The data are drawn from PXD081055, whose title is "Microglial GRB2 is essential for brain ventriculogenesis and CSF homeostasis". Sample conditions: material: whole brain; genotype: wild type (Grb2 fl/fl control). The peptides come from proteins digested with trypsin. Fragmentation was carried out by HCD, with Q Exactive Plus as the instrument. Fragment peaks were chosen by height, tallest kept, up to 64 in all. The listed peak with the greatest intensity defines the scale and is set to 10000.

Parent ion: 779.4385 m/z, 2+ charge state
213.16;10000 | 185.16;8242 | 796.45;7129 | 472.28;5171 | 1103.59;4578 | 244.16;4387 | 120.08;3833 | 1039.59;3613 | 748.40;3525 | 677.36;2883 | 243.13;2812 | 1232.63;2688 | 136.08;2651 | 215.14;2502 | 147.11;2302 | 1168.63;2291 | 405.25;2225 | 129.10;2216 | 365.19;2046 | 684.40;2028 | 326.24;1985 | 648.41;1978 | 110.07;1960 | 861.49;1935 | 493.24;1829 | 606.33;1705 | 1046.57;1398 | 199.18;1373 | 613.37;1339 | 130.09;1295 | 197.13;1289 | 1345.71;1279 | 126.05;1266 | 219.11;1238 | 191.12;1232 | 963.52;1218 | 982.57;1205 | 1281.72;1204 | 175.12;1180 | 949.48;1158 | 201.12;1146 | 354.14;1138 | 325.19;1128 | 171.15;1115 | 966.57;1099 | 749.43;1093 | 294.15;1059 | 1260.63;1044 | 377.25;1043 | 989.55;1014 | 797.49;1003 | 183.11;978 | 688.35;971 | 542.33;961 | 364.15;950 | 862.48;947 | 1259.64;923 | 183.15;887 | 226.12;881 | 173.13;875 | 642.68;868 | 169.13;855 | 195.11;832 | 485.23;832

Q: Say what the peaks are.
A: y1 = 147.11 | y2 = 294.15 | y3 = 365.19 | y4 = 493.24 | y5 = 606.33 | y6 = 677.36 | y7 = 748.40 | y8 = 861.49 | y11 = 1046.57 | y12 = 1103.59 | y13 = 1232.63 | y14 = 1345.71 | b2 = 213.16 | b3 = 326.24 | y1-H2O = 129.10 | y1-NH3 = 130.09 | y5-CH4SO = 542.33 | y6-CH4SO = 613.37 | y7-CH4SO = 684.40 | y11-CH4SO = 982.57 | y12-CH4SO = 1039.59 | y13-CH4SO = 1168.63 | y14-CH4SO = 1281.72 | a2 = 185.16

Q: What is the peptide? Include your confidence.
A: VIIEGGGALAALQAM(ox)K (confidence 99%)

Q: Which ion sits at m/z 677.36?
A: The m/z 677.36 peak is y6, meaning the last 6 residues (ALQAMK), charge 1+.

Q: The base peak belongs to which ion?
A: Ion b2 is the peak at m/z 213.16: the first 2 residues (VI), charge 1+.

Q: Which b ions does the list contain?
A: b2 and b3.